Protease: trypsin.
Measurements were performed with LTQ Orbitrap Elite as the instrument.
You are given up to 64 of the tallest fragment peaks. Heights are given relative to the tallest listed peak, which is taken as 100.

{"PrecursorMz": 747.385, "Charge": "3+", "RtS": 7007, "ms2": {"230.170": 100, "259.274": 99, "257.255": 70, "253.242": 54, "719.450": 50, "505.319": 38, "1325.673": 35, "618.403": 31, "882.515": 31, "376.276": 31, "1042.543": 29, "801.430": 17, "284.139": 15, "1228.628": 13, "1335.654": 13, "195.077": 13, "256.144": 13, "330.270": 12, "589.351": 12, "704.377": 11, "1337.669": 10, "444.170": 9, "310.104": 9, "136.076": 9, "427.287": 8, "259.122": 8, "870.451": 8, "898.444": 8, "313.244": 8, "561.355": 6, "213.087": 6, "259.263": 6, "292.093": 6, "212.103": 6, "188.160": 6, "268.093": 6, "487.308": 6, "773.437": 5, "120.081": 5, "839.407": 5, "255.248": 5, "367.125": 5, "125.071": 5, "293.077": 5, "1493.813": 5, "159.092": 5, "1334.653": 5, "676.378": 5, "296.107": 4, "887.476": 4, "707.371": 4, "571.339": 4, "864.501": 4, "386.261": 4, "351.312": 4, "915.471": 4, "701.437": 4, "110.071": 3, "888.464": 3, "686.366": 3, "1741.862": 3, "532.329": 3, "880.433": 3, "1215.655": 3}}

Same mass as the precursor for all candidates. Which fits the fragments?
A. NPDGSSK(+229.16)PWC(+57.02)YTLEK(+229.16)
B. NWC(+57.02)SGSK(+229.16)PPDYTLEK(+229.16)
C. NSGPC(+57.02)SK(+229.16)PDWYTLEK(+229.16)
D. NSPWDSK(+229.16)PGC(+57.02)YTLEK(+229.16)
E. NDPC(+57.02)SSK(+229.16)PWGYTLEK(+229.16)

A
Matched b and y ions: 10 for A, 5 for B, 5 for C, 6 for D and 5 for E.

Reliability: 0.99
Fragment ions: Imm-Y (136.08); Imm-W (159.09); b2-NH3 (195.08); b2 (212.10); whole tag (230.17); b3-NH3 (310.10); b4-NH3 (367.13); y1 (376.28); internal-PWC(+57.02) (444.17); y2-H2O (487.31); y2 (505.32); internal-SSK(+229.16) (532.33); internal-GSSK(+229.16) (589.35); y3 (618.40); y4-H2O (701.44); y4 (719.45); internal-K(+229.16)PWC(+57.02) (801.43); y5-H2O (864.50); y5 (882.52); a7 (887.48); b7-NH3 (898.44); b7 (915.47); y6 (1042.54); y7 (1228.63); y8 (1325.67)